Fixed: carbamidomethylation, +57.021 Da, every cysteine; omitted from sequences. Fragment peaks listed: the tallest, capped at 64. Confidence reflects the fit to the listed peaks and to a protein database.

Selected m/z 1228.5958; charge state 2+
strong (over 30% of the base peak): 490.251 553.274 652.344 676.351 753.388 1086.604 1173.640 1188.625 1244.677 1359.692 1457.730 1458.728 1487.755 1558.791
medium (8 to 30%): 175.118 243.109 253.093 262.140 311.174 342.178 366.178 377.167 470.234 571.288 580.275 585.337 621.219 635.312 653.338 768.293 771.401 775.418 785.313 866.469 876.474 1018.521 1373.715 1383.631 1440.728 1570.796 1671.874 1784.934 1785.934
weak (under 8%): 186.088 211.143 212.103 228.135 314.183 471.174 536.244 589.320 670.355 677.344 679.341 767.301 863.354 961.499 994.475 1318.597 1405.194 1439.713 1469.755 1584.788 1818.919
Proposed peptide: STDYGNFLANEASPLTVSVIDDK
Estimated confidence: firm
Chemical formula: C107H166N26O40; Precursor mass error: +0.6 ppm; Bond coverage: 14 of 22; Protein: V-type proton ATPase subunit d 1 (Atp6v0d1, P51863); Protein positions: 51-73; Measured neutral mass: 2455.177 Da; Peptide ends: one end was not made by the enzyme
Fragment annotation: AN internal 186.088 | PL internal 211.143 | y2 262.140 | y3 377.167 | y4 490.251 | y5 589.320 | b6-NH3 621.219 | y6 676.351 | b7-H2O 767.301 | b7-NH3 768.293 | y7 775.418 | b7 785.313 | y8 876.474 | y10 1086.604 | y11 1173.640 | y12 1244.677 | y13 1373.715 | y14-H2O 1469.755 | y14 1487.755 | y15 1558.791 | y16 1671.874

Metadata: Material from Mus musculus was analysed. The protease used was trypsin. Fragmentation was carried out by HCD, with Q Exactive Plus as the instrument.